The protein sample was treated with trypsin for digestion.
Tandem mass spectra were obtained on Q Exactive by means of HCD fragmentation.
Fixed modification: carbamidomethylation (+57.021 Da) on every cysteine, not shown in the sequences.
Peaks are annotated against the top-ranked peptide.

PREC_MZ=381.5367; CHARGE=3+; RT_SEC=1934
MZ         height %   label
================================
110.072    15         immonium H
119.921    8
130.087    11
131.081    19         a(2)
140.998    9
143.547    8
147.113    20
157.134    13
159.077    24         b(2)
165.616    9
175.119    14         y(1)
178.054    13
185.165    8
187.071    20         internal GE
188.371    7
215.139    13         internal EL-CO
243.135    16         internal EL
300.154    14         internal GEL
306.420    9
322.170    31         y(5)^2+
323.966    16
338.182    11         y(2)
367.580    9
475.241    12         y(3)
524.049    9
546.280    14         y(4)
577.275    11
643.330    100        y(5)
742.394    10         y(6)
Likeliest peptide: TGELVPAHYR
Confidence in the match: confident
Monoisotopic mass: 1141.5880 Da
Error: +0.2 ppm
Bond coverage: 7 of 9
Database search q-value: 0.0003